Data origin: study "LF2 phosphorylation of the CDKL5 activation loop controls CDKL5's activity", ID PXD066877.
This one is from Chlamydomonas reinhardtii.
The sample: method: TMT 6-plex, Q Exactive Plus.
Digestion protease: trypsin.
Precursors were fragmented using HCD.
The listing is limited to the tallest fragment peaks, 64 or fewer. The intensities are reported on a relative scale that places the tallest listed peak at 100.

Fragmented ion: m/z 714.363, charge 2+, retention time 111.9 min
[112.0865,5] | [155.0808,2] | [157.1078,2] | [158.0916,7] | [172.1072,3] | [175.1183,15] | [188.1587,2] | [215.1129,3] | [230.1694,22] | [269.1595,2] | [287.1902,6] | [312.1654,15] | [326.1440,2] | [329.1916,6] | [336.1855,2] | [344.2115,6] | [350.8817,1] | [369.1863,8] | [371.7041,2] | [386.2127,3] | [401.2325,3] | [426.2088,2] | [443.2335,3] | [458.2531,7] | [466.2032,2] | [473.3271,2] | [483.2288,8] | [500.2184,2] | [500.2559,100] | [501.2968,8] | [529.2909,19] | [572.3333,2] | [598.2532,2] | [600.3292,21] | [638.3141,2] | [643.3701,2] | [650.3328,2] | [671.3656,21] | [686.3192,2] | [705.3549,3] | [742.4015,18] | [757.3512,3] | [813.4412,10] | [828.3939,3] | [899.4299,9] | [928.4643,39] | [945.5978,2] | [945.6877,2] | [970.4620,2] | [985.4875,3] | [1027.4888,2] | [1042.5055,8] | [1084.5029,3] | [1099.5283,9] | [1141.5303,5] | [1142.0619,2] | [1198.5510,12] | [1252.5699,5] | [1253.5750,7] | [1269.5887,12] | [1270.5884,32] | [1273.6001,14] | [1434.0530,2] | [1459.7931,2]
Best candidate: [TMT6plex]-GGGGAAAAADGGGPGR (almost certain, 99%)
Modified residues: a TMT 6/10/11-plex tag on the N-terminus | Chemical formula: C54[13C]4H95N20[15N]O21 | Calculated monoisotopic mass: 1426.7116 Da | Matched intensity: 79% | Bond coverage: 14 of 15 | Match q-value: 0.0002 | From protein: Magnesium transporter MgtE intracellular domain-containing protein (CHLRE_07g337582v5, A0A2K3DKC8) | Position in protein: 1776-1791 | Observed mass: 1426.711 Da
Annotation:
imm. R-NH3 112.0865
internal GP 155.0808
y1-H2O 157.1078
y1-NH3 158.0916
y1 175.1183
y2-NH3 215.1129
intact tag 230.1694
b1 287.1902
y3-NH3 312.1654
y3 329.1916
b2 344.2115
y4-NH3 369.1863
y4 386.2127
b3 401.2325
y5-NH3 426.2088
y5 443.2335
b4 458.2531
y6-NH3 483.2288
y6 500.2559
a5 501.2968
b5 529.2909
a6 572.3333
y7-NH3 598.2532
b6 600.3292
a7 643.3701
b7 671.3656
y8 686.3192
p-H2O²⁺ 705.3549
b8 742.4015
y9 757.3512
b9 813.4412
y10 828.3939
y11 899.4299
b10 928.4643
y12 970.4620
b11 985.4875
y13 1027.4888
b12 1042.5055
y14 1084.5029
b13 1099.5283
y15 1141.5303